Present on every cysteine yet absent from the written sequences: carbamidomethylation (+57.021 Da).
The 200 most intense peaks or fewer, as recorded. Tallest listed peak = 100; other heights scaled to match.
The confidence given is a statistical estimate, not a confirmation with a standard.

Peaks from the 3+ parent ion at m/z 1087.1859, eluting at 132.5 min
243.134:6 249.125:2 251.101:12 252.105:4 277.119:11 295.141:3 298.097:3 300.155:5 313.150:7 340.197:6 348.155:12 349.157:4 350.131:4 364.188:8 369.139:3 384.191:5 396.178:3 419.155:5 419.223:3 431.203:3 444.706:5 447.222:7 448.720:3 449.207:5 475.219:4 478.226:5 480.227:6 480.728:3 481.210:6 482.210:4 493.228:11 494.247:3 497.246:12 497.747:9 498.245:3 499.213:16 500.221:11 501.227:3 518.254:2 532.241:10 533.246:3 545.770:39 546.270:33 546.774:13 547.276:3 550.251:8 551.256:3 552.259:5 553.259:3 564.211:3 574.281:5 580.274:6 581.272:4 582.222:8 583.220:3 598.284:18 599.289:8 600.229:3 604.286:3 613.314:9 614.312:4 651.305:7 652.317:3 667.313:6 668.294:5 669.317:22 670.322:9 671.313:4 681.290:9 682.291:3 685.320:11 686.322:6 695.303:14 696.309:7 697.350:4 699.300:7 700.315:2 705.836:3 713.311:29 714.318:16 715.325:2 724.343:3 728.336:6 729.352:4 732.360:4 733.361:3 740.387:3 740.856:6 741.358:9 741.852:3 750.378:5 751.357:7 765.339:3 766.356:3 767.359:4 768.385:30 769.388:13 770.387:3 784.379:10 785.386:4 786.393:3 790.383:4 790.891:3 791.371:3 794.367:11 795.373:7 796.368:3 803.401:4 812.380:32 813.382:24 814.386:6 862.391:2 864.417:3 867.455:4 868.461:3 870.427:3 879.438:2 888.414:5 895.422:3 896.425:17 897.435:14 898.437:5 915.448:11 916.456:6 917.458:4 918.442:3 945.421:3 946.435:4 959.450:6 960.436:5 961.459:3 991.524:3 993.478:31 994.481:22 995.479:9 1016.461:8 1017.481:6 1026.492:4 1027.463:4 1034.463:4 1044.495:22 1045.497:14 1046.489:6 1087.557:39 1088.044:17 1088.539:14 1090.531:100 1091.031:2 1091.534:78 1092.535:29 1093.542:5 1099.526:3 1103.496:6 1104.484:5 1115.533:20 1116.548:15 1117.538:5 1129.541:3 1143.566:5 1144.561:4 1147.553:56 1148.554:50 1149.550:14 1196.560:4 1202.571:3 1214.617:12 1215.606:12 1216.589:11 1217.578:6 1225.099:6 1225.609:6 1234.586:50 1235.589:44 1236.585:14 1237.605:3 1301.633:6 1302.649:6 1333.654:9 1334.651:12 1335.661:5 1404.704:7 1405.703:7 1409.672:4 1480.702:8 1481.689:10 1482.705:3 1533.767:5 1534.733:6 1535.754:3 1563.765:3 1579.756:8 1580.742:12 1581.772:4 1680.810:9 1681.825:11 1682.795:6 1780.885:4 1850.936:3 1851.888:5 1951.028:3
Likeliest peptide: SYIEGYVPSQADVAVFEAVSGPPPADLCHAL
Confidence: 99%
Chemical formula: C147H219N35O47S; Error: -5.7 ppm; Backbone bonds with an ion: 20 of 30; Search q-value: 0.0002; Protein match: Elongation factor 1-beta (Eef1b2, A0A3L7IBK4); Position in protein: 23-53; Organism: Cricetulus griseus; Precursor neutral mass: 3258.536 Da; Termini: one end was not made by the enzyme; Order not shown by the fragments: S1-Y2, P8-V13, P24-A25, L27-C28, H29-L31
Peak annotations:
243.134 → IE internal
249.125 → FE-CO internal
251.101 → b2+
252.105 → b2+ isotope
277.119 → FE internal
295.141 → PSQ-H2O internal
298.097 → CH internal
300.155 → IEG internal
313.150 → PSQ internal
340.197 → y3+
348.155 → FEA internal
349.157 → FEA internal isotope
350.131 → EGY internal
364.188 → b3+
447.222 → YVPS internal
448.720 → y8++
475.219 → b4-H2O+
478.226 → PPPAD internal
493.228 → b4+
497.246 → y9++
497.747 → y9++ isotope
498.245 → y9++ 2nd isotope
499.213 → PSQAD internal
500.221 → PSQAD internal isotope
501.227 → PSQAD internal 2nd isotope
532.241 → b5-H2O+
533.246 → b5-H2O+ isotope
545.770 → y10++
546.270 → y10++ isotope
546.774 → y10++ 2nd isotope
547.276 → y10++ 3rd isotope
550.251 → b5+
551.256 → b5+ isotope
574.281 → y11++
598.284 → PSQADV internal
599.289 → PSQADV internal isotope
613.314 → y5+
614.312 → y5+ isotope
685.320 → a6+
686.322 → a6+ isotope
695.303 → b6-H2O+
696.309 → b6-H2O+ isotope
713.311 → b6+
714.318 → b6+ isotope
715.325 → b6+ 2nd isotope
728.336 → y6+
767.359 → y15++
794.367 → b7-H2O+
795.373 → b7-H2O+ isotope
812.380 → b7+
813.382 → b7+ isotope
814.386 → b7+ 2nd isotope
896.425 → y8+
897.435 → y8+ isotope
898.437 → y8+ 2nd isotope
993.478 → y9+
994.481 → y9+ isotope
995.479 → y9+ 2nd isotope
1090.531 → y10+
1091.534 → y10+ isotope
1092.535 → y10+ 2nd isotope
1093.542 → y10+ 3rd isotope
1129.541 → y11-H2O+
1147.553 → y11+
1148.554 → y11+ isotope
1149.550 → y11+ 2nd isotope
1215.606 → y24-H2O++
1216.589 → y12-H2O+
1234.586 → y12+
1235.589 → y12+ isotope
1236.585 → y12+ 2nd isotope
1333.654 → y13+
1334.651 → y13+ isotope
1335.661 → y13+ 2nd isotope
1404.704 → y14+
1405.703 → y14+ isotope
1409.672 → b13+
1480.702 → b14+
1579.756 → b15+
1680.810 → y16+
1681.825 → y16+ isotope

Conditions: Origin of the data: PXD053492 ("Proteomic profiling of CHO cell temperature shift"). The sample is from Cricetulus griseus. The sample: strain: CHO-K1 (monoclonal antibody producing); material: cells; medium: SFM-II; treatment: temperature shift to 31 °C. Proteins were digested with trypsin. Fragmentation by HCD; spectra measured on Orbitrap Eclipse.